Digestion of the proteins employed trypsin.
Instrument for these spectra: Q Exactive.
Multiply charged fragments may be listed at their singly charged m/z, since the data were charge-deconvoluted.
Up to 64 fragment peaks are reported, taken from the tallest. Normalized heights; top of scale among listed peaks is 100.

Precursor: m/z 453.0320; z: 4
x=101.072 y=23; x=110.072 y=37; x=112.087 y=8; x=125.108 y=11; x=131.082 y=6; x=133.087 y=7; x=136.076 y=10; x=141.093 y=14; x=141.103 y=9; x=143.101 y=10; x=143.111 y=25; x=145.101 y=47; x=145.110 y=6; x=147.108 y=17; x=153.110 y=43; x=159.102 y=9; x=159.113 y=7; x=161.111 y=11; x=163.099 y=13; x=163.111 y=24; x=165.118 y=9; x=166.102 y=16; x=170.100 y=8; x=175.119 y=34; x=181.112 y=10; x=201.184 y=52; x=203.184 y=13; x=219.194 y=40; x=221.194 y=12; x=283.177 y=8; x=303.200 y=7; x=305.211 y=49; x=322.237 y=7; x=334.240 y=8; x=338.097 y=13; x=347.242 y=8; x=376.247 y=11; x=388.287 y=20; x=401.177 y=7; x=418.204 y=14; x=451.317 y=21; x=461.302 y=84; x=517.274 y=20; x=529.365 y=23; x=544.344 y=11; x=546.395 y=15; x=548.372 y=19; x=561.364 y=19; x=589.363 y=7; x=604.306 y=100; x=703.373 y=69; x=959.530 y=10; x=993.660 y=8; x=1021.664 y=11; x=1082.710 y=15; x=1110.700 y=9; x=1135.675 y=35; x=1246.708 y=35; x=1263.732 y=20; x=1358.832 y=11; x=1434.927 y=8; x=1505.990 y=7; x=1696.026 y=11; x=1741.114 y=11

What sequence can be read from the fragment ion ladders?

The 4+ precursor at m/z 453.0320 corresponds to a neutral mass of 1808.099 Da.

y ladder, read from the C-terminal end, beginning with water plus a proton (19.018):
y1 175.119: +156.101 = R
y3 418.204: +243.085 = a gap, perhaps D + Q, or E + N, or G + W
y4 517.274: +99.070 = V
y5 604.306: +87.032 = S
y6 703.373: +99.067 = V
y7 1135.675: +432.302 = K(+304.21)
y8 1263.732: +128.057 = Q
y9 1696.026: +432.294 = K(+304.21)
Difference between MH+ and the last y ion: 113.08 = L/I

Result: LK[iTRAQ8plex]QK[iTRAQ8plex]VSV[243.085]R, incomplete where a mass is shown. Leu and Ile weigh the same, so both are written L.

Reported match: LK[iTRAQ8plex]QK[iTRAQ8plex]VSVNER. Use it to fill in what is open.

243.085 Da is NE, whose residues add up to 243.086.
Peptide mass: 1808.109 Da (calculated).

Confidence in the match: very high
Peak identities:
ion	m/z
Imm-Q	101.07
Imm-R-NH3	112.09
y1	175.12
whole tag	305.21
y3-NH3	401.18
y3	418.20
y4	517.27
b2-NH3	529.37
b2	546.40
y5	604.31
y6	703.37
y7	1135.68
y8-NH3	1246.71
y8	1263.73
y9	1696.03